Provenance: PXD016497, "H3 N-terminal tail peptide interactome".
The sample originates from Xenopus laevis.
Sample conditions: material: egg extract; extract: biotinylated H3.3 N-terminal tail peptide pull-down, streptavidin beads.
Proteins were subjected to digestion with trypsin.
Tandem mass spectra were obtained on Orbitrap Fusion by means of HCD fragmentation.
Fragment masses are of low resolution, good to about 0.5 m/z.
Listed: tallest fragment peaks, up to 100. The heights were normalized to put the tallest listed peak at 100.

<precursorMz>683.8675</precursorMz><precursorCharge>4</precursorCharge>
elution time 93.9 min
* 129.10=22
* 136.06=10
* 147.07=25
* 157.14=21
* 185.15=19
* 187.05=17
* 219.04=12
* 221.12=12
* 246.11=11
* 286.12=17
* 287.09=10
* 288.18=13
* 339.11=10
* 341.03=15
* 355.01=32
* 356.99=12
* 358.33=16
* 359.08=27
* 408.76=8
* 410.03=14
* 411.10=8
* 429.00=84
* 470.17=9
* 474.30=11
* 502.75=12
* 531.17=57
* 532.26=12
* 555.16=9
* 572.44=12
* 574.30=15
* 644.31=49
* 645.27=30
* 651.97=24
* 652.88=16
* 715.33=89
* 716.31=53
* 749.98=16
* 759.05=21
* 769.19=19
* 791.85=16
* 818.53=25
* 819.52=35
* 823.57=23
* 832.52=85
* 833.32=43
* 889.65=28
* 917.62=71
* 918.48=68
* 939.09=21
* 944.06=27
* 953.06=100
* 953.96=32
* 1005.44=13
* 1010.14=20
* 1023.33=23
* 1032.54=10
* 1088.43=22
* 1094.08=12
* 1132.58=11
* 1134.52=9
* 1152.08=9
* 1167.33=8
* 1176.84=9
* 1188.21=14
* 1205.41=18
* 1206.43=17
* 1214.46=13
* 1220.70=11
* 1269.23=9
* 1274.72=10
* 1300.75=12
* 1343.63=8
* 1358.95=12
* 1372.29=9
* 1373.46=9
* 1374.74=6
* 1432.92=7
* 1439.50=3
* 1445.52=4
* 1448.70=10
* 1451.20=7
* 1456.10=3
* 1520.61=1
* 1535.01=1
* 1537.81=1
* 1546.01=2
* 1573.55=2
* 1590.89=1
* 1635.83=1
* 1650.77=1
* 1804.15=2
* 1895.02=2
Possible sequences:
1. AGADEEKAETARLSSFIGAIAIGDLVK, 99%
Mods: none
Molecular formula: C119H198N32O41
Calculated mass: 2731.4392 Da
Precursor mass error: +0.6 ppm
Intensity explained: 39%
Bond coverage: 11 of 26
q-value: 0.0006
Peak annotations: 129.10: b(2) or y(1)-18 | 147.07: y(1) | 246.11: y(2) | 358.33: y(7)(2+) | 359.08: y(3) | 474.30: y(4) | 531.17: y(5) | 532.26: y(5) isotope | 644.31: y(6) | 715.33: y(7) | 716.31: y(7) isotope | 749.98: b(15)-18(2+) | 759.05: b(15)(2+) | 832.52: b(16)(2+) | 917.62: b(18)(2+) | 944.06: b(19)-18(2+) | 953.06: b(19)(2+)